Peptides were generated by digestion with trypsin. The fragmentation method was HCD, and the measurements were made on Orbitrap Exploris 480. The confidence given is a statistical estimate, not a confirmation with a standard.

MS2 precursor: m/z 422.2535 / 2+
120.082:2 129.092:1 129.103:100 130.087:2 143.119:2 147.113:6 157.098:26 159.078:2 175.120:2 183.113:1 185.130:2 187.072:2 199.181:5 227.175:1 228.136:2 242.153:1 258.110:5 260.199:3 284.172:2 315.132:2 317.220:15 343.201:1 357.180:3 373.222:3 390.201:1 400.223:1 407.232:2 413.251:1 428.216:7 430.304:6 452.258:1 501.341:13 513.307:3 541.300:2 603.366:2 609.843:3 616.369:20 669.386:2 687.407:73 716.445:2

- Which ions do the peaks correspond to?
  a2 at 129.103 | y1-NH3 at 130.087 | y1 at 147.113 | b2 at 157.098 | int AD-CO at 159.078 | int AI at 185.130 | int AD at 187.072 | b3 at 228.136 | int AIG at 242.153 | int ADA at 258.110 | y2 at 260.199 | y3 at 317.220 | int VADA at 357.180 | parent-H2O²⁺ at 413.251 | y4 at 430.304 | y5 at 501.341 | y6 at 616.369 | y7 at 687.407

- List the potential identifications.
  GVADAIGLK - high, 99%

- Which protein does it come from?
  AbrB/MazE/SpoVT family DNA-binding domain-containing protein (C3Y92_20665, A0A4P6HQT3, Solidesulfovibrio carbinolicus), residues 19 to 27.

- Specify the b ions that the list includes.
  b2 and b3.